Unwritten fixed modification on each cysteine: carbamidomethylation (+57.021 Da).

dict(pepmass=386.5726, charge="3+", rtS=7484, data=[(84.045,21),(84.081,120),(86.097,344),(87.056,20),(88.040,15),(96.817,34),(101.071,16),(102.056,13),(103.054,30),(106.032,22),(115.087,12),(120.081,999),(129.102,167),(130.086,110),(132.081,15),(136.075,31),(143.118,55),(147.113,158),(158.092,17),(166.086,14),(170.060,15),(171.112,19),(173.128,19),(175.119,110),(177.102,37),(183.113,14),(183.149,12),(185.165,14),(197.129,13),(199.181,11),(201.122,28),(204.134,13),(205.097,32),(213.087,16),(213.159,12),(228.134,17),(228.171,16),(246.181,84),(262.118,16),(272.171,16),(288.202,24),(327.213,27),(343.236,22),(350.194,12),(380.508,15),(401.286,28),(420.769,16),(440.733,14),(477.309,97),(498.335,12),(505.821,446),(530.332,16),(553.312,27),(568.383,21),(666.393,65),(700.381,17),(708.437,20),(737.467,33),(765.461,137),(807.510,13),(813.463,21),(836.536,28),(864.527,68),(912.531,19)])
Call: FGIRPELVVK
Probability correct: 0.99
Modifications: none
Molecular formula: C55H92N14O13
Share of listed intensity explained: 73%
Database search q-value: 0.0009
Neutral mass: 1156.696 Da
Cleavage: one end was not made by the enzyme
Peak assignments: 84.045 (imm(E-H2O)), 84.081 (imm(K-NH3)), 86.097 (imm(L/I)), 102.056 (imm(E)), 120.081 (imm(F)), 129.102 (y1-H2O), 130.086 (y1-NH3), 143.118 (int(GI-CO)), 147.113 (y1), 171.112 (int(GI)), 173.128 (y3++), 177.102 (a2), 185.165 (int(LV-CO)), 205.097 (b2), 213.159 (int(LV)), 228.171 (y2-H2O), 246.181 (y2), 327.213 (int(GIR)), 420.769 (y7++), 477.309 (y8++), 505.821 (y9++), 700.381 (b6), 813.463 (b7), 912.531 (b8)

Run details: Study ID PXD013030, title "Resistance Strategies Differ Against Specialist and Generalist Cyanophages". The study examines how naturally resistant marine Synechococcus cyanobacteria resist infection by specialist and generalist cyanophages, and whether resistance acts outside the cell (blocking entry) or inside it (arrest during infection). Proteomics was run on cyanobacterial cultures infected with cyanophages, plus an uninfected culture. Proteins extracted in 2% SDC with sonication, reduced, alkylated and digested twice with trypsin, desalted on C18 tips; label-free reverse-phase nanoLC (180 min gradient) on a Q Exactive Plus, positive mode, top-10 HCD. Conditions of this sample: organism: Synechococcus; treatment: cyanophage infection. The enzyme used for digestion was trypsin. Fragmentation type: HCD.